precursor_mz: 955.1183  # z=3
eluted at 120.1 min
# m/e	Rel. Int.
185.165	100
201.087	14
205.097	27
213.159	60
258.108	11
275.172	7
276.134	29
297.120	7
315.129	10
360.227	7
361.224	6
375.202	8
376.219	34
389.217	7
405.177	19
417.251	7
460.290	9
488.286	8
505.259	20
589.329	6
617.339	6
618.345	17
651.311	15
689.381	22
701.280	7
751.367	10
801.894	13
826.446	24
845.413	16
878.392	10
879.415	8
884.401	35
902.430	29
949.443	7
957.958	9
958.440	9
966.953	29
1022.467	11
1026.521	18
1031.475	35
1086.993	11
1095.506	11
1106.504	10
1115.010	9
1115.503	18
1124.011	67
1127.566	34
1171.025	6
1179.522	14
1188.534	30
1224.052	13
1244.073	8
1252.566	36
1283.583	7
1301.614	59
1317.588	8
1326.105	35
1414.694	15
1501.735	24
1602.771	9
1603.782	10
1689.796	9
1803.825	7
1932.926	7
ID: LVFGAEGQEENSTSIC(+71.04)TAEHALETQK
Certainty: 90%
Also possible: none
PTMs: propionamide on C16
Elemental formula: C120H191N33O46S
Calculated monoisotopic mass: 2862.3342 Da
Precursor mass error: -0.4 ppm
Matched intensity: 92%
Species: Aquifex aeolicus
Order taken from the database: L1-V2, A18-E19, Q25-K26
Assignments:
y2 275.172
y3 376.219
y4 505.259
y5 618.345
y6 689.381
y7 826.446
y9 1026.521
y10 1127.566
y11 1301.614
y11++ 651.311
y12 1414.694
y13 1501.735
y13++ 751.367
y14 1602.771
y14++ 801.894
y15 1689.796
y15++ 845.413
y16++ 902.430
y17++ 966.953
y18++ 1031.475
y19++ 1095.506
y20++ 1124.011
y21++ 1188.534
y22++ 1224.052
y23++ 1252.566
y24++ 1326.105
y24+++ 884.401
b2 213.159
b3 360.227
b4 417.251
b5 488.286
y17-H2O++ 957.958
y17-NH3++ 958.440
y18-H2O++ 1022.467
y19-NH3++ 1086.993
y20-NH3++ 1115.503
y21-H2O++ 1179.522
y24-NH3++ 1317.588
b22-H2O++ 1171.025
a2 185.165
a5 460.290
prec-NH3+++ 949.443
AE internal 201.087
FG internal 205.097
QE internal 258.108
FGA internal 276.134
EGQ-H2O internal 297.120
EGQ internal 315.129
VFGA internal 375.202
FGAE internal 405.177
y14 isotope 1603.782

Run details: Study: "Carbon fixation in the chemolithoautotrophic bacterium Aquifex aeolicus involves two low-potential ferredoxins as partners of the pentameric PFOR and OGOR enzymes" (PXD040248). The specimen is from Aquifex aeolicus. Sample details: strain: VF5; material: cells; medium: SME mineral medium with H2/CO2 and thiosulfate; time: late exponential phase; extract: soluble fraction. The protease used was trypsin. Mass spectrometer Q Exactive, fragmentation HCD.